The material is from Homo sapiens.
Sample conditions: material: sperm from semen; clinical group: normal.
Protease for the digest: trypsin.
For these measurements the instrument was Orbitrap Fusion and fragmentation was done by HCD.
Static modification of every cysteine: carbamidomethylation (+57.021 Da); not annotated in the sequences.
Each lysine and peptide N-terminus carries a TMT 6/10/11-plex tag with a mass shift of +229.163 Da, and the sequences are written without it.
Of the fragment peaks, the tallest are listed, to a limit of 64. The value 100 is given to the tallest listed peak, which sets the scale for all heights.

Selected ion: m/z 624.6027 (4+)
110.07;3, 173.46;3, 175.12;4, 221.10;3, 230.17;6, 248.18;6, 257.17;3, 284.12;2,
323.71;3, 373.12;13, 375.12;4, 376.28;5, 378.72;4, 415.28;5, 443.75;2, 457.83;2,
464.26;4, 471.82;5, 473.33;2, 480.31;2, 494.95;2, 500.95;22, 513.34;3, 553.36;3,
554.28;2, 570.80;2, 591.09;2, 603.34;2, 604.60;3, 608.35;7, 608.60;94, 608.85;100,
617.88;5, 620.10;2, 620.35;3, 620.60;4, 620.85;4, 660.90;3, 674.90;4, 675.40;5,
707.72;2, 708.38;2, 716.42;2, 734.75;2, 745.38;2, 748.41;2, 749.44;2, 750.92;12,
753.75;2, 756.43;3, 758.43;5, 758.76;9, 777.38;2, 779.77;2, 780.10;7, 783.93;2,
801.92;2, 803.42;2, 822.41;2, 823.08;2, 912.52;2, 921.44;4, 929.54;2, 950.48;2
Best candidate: LKEIYENM(ox)APGENKR (90%)
Modified residues: oxidation on M8
Chemical formula: C101[13C]12H186N25[15N]3O32S
Calculated mass: 2494.3822 Da
Error: -0.2 ppm
Matched intensity: 61%
Cleavages seen: 9 of 14
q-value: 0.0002
Protein match: 26S proteasome non-ATPase regulatory subunit 2 (PSMD2, Q13200)
Position in protein: 106-120
Measured neutral mass: 2494.382 Da
Peak assignments: precursor-CH4SO++++ 13C (608.85) | precursor-CH4SO++++ (608.60) | whole tag (230.17) | b3++ (415.28) | b6++ (617.88) | b4++ (471.82) | b7++ 13C (675.40) | y4-NH3 (758.43) | precursor-NH3++++ 13C (620.60) | b7++ (674.90) | precursor-NH3++++ 13C2 (620.85) | y1 (175.12) | precursor-NH3++++ (620.35) | y3++ (323.71) | b5++ (553.36) | y6 (929.54) | precursor-H2O++++ (620.10) | y11++ (777.38) | y6-NH3 (912.52) | b8++ (748.41) | b9++ (783.93)